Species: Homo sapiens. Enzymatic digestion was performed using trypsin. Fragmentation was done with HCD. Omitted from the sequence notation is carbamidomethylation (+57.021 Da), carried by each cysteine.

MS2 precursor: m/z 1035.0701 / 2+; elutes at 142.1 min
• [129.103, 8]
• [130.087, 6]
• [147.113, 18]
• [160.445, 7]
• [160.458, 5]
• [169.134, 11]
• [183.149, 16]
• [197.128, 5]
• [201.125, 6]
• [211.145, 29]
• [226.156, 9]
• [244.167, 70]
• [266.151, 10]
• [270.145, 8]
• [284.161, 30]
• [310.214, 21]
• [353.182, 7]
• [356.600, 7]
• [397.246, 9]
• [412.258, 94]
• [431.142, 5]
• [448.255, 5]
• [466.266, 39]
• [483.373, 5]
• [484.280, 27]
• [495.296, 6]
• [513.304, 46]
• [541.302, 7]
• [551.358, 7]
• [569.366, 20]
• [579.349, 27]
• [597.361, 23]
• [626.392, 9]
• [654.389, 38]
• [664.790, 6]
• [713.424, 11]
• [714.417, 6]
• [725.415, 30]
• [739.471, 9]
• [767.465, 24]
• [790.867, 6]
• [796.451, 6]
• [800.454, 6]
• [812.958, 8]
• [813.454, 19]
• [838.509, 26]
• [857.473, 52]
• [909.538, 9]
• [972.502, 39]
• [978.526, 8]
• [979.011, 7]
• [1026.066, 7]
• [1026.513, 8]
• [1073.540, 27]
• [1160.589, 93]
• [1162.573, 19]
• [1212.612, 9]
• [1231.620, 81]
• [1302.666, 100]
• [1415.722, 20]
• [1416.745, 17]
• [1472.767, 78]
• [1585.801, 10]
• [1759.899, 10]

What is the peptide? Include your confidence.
{"LPVSSLGLAASTN[Deamidated]GSSITPAPK": "high, 99%"}

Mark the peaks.
y14 (1302.666) | y4 (412.258) | y12 (1160.589) | y13 (1231.620) | y16 (1472.767) | y2 (244.167) | y9 (857.473) | y5 (513.304) | y10 (972.502) | b5-H2O (466.266) | b7 (654.389) | internal PVS (284.161) | b2 (211.145) | b5 (484.280) | y11 (1073.540) | b6-H2O (579.349) | b9 (838.509) | b8 (767.465) | b6 (597.361) | b3 (310.214) | y15 (1415.722) | a6 (569.366) | y1 (147.113) | a2 (183.149) | internal PV-CO (169.134) | y7 (713.424) | y19 (1759.899) | internal PAP (266.151) | a8 (739.471) | b10 (909.538) | y6 (626.392) | y2-H2O (226.156) | b4 (397.246) | y21(2+) (978.526) | internal TPA (270.145) | y1-H2O (129.103) | internal PVSSLG (541.302) | precursor-H2O(2+) (1026.066) | y8 (800.454) | y1-NH3 (130.087) | internal SL (201.125) | y5-H2O (495.296) | internal PV (197.128)

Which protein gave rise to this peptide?
AT-rich interactive domain-containing protein 3A (ARID3A, Q99856), residues 375 to 396.